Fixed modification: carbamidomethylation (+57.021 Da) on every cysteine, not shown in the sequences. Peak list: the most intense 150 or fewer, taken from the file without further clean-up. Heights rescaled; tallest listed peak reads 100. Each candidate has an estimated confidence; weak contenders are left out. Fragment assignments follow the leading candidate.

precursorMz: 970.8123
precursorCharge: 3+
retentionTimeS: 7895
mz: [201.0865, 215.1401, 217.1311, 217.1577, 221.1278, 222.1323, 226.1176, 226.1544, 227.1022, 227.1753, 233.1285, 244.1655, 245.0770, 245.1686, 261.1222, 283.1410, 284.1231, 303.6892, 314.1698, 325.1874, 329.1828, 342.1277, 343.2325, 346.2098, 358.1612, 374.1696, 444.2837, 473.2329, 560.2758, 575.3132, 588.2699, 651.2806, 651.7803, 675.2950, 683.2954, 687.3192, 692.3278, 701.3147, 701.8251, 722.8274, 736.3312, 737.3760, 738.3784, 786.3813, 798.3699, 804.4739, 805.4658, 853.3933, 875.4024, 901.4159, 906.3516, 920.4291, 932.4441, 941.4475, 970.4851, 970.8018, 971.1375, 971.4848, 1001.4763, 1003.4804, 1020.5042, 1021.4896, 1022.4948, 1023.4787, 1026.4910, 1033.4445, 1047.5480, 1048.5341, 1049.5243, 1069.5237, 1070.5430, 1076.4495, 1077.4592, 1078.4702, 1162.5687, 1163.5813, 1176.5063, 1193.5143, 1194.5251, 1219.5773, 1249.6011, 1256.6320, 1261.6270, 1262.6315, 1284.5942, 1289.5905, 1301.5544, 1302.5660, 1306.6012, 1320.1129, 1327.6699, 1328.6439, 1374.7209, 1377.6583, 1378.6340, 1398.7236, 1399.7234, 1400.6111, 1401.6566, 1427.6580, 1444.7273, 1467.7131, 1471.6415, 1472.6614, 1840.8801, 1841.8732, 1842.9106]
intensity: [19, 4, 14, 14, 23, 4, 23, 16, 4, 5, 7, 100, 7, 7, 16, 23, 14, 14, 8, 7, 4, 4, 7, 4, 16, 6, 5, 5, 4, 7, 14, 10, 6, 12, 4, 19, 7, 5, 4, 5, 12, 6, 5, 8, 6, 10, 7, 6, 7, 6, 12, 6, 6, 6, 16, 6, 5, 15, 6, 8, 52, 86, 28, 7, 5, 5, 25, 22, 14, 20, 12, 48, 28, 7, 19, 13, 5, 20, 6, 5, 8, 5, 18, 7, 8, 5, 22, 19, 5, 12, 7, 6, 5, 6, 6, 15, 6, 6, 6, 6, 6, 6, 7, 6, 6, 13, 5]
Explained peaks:
201.0865  b2
314.1698  b3
329.1828  y3-H2O
560.2758  b5-H2O
575.3132  y5
675.2950  b6-NH3
692.3278  b6
853.3933  y7
920.4291  b8
970.8018  prec+++
971.1375  prec+++ isotope
1003.4804  y9-H2O
1021.4896  y9
1022.4948  y9 isotope
1176.5063  b11-NH3
1193.5143  b11
1194.5251  b11 isotope
1249.6011  y11
1289.5905  b12-NH3
1306.6012  b12
1378.6340  y12
Rank 1: AEIYTNDLGTDILIEDIPADYLDQ(deam)AK - weak or AEIYTNDLGTDILIEDIPADYLDQAK with an M+1 precursor - very weak
Precursor neutral mass: 2909.415 Da

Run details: Taxon: Streptococcus mutans serotype C. Sample details: material: cytoplasmic membrane; medium: Terleckyj defined medium; genotype: wild type. Cleavage enzyme: trypsin. Analysis was carried out on Q Exactive HF.